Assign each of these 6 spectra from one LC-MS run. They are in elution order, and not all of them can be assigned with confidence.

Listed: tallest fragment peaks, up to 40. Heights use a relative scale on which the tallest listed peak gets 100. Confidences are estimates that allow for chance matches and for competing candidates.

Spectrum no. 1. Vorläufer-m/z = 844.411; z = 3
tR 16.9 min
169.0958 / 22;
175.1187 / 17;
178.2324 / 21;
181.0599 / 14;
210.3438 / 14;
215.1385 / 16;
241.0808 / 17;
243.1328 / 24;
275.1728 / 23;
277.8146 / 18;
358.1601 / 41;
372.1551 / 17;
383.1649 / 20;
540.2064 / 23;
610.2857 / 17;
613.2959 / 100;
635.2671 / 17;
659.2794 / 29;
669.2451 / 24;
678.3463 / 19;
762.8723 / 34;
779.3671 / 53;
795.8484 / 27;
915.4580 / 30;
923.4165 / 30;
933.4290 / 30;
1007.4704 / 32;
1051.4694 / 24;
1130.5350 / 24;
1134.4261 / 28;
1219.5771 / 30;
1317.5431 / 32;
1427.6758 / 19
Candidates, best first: {"SEGHEEKPLPPAQSQTQEGGPAAGK with an M+1 precursor": 0.55, "SEGHEEKPLPPAQ(+0.98)SQTQEGGPAAGK": 0.30}
Deamidation and a 13C precursor both add about 1 Da.
Organism: Mus musculus
Fragment matches (first sequence): 275.17 -> y3, 540.21 -> b5, 669.25 -> b6, 915.46 -> y10, 1007.47 -> b9, 1130.54 -> y12

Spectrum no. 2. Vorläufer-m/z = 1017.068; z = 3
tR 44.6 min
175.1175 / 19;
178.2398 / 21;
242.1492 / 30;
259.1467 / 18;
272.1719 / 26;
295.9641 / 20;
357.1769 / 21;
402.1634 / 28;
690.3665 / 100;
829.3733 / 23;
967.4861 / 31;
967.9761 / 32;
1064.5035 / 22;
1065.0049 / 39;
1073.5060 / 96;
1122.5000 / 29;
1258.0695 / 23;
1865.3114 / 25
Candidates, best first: {"LQDS(+79.97)S(+79.97)DPDTGSEEEVSSRLS(+79.97)PPHSPR": 0.60, "LQDS(+79.97)S(+79.97)DPDTGSEEEVSS(+79.97)RLSPPHSPR": 0.10, "LQDS(+79.97)S(+79.97)DPDTGSEEEVS(+79.97)SRLSPPHSPR": 0.10, "LQDS(+79.97)S(+79.97)DPDTGS(+79.97)EEEVSSRLSPPHSPR": 0.05}
The site of the modification is ambiguous.
Organism: Mus musculus
Fragment matches (first sequence): 175.12 -> y1, 242.15 -> b2, 272.17 -> y2, 357.18 -> b3, 690.37 -> y6, 829.37 -> y14++, 967.49 -> y18-H3PO4++, 1073.51 -> y20-H3PO4++, 1122.50 -> y20++

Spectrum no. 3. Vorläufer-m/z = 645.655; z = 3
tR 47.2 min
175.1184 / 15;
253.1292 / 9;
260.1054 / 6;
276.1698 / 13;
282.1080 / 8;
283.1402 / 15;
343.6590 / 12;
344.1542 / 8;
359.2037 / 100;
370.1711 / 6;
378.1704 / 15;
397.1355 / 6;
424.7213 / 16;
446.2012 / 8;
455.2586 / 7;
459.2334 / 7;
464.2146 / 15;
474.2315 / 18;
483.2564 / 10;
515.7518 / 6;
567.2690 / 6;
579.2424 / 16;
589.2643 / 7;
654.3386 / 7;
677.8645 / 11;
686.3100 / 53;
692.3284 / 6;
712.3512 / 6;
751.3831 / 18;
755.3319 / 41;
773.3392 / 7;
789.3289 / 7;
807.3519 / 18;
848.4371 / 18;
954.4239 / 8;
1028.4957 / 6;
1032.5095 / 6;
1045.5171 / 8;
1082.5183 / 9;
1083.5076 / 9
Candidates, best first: {"PSQGLPVIQS(+79.97)PPSSPAHR": 0.90}
Matched intensity: 21%
Fragment matches: 175.12 -> y1, 370.17 -> b4, 424.72 -> y8++, 455.26 -> a5, 459.23 -> y9-H3PO4++, 483.26 -> b5, 677.86 -> y13-H3PO4++, 751.38 -> y7, 848.44 -> y8, 1045.52 -> y10-H3PO4

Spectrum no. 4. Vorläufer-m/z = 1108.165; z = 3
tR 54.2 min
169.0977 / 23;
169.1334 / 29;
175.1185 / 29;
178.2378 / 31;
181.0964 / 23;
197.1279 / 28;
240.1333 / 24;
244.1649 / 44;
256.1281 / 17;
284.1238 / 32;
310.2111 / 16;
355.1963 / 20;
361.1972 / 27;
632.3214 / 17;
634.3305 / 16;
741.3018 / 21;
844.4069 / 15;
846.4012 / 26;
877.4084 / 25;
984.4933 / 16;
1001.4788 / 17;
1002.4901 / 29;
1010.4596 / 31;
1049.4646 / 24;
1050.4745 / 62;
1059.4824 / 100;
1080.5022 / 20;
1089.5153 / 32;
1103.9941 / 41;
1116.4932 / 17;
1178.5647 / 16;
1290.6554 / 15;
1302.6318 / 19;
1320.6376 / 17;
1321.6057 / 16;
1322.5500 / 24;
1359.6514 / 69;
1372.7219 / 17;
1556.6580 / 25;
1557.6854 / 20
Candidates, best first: {"S(+79.97)KKYSDVEVPASVTGHSFASDGDSGTC(+57.02)SPLR with an M+1 precursor": 0.45, "SKKY(+79.97)SDVEVPASVTGHSFASDGDSGTC(+57.02)SPLR with an M+1 precursor": 0.20, "SKKYS(+79.97)DVEVPASVTGHSFASDGDSGTC(+57.02)SPLR with an M+1 precursor": 0.20}
The site of the modification is ambiguous.
Organism: Mus musculus
Fragment matches (first sequence): 175.12 -> y1, 632.32 -> y5, 877.41 -> y8, 1049.46 -> y10, 1050.47 -> y10 iso1, 1116.49 -> b9, 1322.55 -> y13, 1556.66 -> y15

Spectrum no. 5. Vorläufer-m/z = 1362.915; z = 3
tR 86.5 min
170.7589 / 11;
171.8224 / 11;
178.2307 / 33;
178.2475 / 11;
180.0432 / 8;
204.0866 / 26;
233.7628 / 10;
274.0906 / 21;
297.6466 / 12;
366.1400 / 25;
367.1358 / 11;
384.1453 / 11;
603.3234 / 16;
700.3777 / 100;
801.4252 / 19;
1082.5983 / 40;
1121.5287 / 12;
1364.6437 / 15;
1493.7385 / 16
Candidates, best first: {"EGNTEEDDLEEEEDLPAASKLT(+79.97)PEDS(+79.97)PALTPPSPFR with an M+1 precursor": 0.30, "EGNTEEDDLEEEEDLPAAS(+79.97)KLTPEDS(+79.97)PALTPPSPFR with an M+1 precursor": 0.10, "EGNT(+79.97)EEDDLEEEEDLPAASKLTPEDS(+79.97)PALTPPSPFR with an M+1 precursor": 0.05}
The site of the modification is ambiguous.
Fragment matches (first sequence): 603.32 -> y5, 700.38 -> y6, 801.43 -> y7, 1082.60 -> y10

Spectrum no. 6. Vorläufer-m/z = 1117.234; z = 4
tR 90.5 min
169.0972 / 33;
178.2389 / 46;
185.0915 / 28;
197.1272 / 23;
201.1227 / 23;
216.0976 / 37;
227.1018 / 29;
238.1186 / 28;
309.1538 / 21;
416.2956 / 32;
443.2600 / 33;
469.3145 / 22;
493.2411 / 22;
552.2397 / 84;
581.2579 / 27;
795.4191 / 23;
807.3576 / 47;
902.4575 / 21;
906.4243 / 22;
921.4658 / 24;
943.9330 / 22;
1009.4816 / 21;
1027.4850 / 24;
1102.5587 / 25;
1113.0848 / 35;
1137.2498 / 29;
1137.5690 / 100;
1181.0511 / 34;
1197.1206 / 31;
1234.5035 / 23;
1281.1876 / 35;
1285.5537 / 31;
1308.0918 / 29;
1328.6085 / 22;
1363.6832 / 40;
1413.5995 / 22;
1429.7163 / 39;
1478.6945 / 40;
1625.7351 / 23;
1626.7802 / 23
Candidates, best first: {"SQLKS(+79.97)QEDEEEISTS(+79.97)PGVSEFVSDAFDTC(+57.02)SLNQEDLRK with an M+1 precursor": 0.50, "SQLKS(+79.97)QEDEEEIS(+79.97)TSPGVSEFVSDAFDTC(+57.02)SLNQEDLRK with an M+1 precursor": 0.15, "SQLKS(+79.97)QEDEEEIST(+79.97)SPGVSEFVSDAFDTC(+57.02)SLNQEDLRK with an M+1 precursor": 0.05}
The site of the modification is ambiguous.
Fragment matches (first sequence): 216.10 -> b2, 416.30 -> y3, 902.46 -> y7, 906.42 -> y15++, 1027.49 -> b9-H3PO4, 1181.05 -> y20++, 1234.50 -> b21++, 1285.55 -> b11-H3PO4, 1363.68 -> y11, 1478.69 -> y12, 1625.74 -> y13

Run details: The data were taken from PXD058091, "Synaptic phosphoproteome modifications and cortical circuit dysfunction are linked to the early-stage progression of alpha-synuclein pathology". The origin of the sample is Mus musculus. Experimental condition: strain: C57; material: sensorimotor cortex homogenate; treatment: alpha-synuclein preformed fibrils; time: 3 months post-injection; extract: phosphopeptide enrichment (PolyMAC). Peptides were produced with trypsin as the protease. Spectra were recorded on Orbitrap Fusion Lumos using HCD fragmentation.